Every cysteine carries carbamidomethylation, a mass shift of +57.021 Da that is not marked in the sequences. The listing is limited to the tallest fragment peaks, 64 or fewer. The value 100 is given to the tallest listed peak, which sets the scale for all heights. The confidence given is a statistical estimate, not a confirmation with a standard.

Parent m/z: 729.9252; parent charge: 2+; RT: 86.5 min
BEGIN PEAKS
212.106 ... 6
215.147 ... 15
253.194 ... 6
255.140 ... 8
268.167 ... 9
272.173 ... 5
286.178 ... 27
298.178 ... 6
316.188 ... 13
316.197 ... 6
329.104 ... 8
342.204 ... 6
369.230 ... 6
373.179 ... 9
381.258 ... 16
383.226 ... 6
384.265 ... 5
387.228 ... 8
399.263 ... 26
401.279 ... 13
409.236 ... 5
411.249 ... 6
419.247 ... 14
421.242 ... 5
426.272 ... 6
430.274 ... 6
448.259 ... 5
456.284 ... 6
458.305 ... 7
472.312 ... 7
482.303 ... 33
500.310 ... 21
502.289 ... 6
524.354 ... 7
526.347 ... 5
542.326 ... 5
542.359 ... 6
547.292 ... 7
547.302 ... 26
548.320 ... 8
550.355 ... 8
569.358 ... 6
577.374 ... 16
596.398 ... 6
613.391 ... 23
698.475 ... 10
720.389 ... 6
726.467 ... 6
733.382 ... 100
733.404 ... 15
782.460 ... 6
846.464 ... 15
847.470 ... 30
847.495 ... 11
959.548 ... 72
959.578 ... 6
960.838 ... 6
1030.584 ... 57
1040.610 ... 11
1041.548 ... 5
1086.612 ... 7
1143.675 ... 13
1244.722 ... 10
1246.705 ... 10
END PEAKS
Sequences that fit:
  TLTLALLWQLMR (60%)
  TLTLALIWQLMR (40%)
Leucine and isoleucine cannot be told apart here.
Precursor neutral mass: 1457.836 Da
Fragment annotation (best match):
BEGIN PEAKS
212.106 ... 6 (?)
215.147 ... 15 (?)
253.194 ... 6 (?)
255.140 ... 8 (?)
268.167 ... 9 (internal-TLA-H2O)
272.173 ... 5 (?)
286.178 ... 27 (internal-TLA)
298.178 ... 6 (b3-H2O)
316.188 ... 13 (b3)
316.197 ... 6 (?)
329.104 ... 8 (?)
342.204 ... 6 (?)
369.230 ... 6 (?)
373.179 ... 9 (?)
381.258 ... 16 (?)
383.226 ... 6 (?)
384.265 ... 5 (?)
387.228 ... 8 (?)
399.263 ... 26 (?)
401.279 ... 13 (?)
409.236 ... 5 (?)
411.249 ... 6 (?)
419.247 ... 14 (y3)
421.242 ... 5 (?)
426.272 ... 6 (?)
430.274 ... 6 (?)
448.259 ... 5 (?)
456.284 ... 6 (?)
458.305 ... 7 (?)
472.312 ... 7 (a5)
482.303 ... 33 (b5-H2O)
500.310 ... 21 (b5)
502.289 ... 6 (?)
524.354 ... 7 (?)
526.347 ... 5 (?)
542.326 ... 5 (?)
542.359 ... 6 (?)
547.292 ... 7 (?)
547.302 ... 26 (y4)
548.320 ... 8 (?)
550.355 ... 8 (?)
569.358 ... 6 (?)
577.374 ... 16 (?)
596.398 ... 6 (?)
613.391 ... 23 (b6)
698.475 ... 10 (a7)
720.389 ... 6 (?)
726.467 ... 6 (b7)
733.382 ... 100 (y5)
733.404 ... 15 (?)
782.460 ... 6 (?)
846.464 ... 15 (y6)
847.470 ... 30 (?)
847.495 ... 11 (?)
959.548 ... 72 (y7)
959.578 ... 6 (?)
960.838 ... 6 (?)
1030.584 ... 57 (y8)
1040.610 ... 11 (b9)
1041.548 ... 5 (?)
1086.612 ... 7 (?)
1143.675 ... 13 (y9)
1244.722 ... 10 (y10)
1246.705 ... 10 (?)
END PEAKS

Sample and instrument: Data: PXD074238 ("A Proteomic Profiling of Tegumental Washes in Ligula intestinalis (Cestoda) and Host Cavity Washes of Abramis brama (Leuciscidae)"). Conditions of this sample: extract: PBS wash with protease inhibitors. Protein digestion was performed with trypsin. The instrument was timsTOF Pro.